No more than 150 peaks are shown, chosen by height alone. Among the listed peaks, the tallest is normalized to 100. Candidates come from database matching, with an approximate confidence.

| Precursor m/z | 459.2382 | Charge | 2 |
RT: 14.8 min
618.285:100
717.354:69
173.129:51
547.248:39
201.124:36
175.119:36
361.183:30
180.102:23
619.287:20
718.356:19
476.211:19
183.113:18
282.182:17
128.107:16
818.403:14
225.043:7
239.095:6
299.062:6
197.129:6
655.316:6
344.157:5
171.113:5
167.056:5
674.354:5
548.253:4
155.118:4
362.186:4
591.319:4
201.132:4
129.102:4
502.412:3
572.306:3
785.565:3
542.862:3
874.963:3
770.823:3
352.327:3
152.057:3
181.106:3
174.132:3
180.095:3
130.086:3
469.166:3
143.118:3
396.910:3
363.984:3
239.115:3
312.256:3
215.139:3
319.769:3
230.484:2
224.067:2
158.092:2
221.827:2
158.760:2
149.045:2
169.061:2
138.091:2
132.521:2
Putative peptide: VTVAADADR (very high, 99%)
Calculated monoisotopic mass: 916.4614 Da; Precursor error: +0.5 ppm; Matched intensity: 75%; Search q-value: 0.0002; Protein: Leucine--tRNA ligase (leuS, A0A2K8UFT2); Residues: 810-818; Neutral mass: 916.462 Da; Residues whose order the peaks leave open: A7-D8
Assignments:
143.118: VA-CO internal
158.092: y1-NH3
171.113: VA internal
173.129: a2
174.132: a2 M+1
175.119: y1
183.113: b2-H2O
201.124: b2
282.182: b3-H2O
344.157: y3-NH3
361.183: y3
362.186: y3 M+1
476.211: y4
547.248: y5
548.253: y5 M+1
618.285: y6
619.287: y6 M+1
717.354: y7
718.356: y7 M+1
818.403: y8

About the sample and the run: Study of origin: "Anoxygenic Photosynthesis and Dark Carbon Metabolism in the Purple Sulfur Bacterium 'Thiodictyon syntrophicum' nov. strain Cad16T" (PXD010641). The sample was obtained from Candidatus Thiodictyon syntrophicum str. Cad16. Sample details: strain: Cad16T; genome: GCA_002813775.1; material: cells from in situ dialysis bag culture; medium: autotrophic Pfennig's medium II; setting: Lake Cadagno chemocline, in situ. Peptides were generated by digestion with trypsin. Which instrument and fragmentation? Q Exactive and HCD.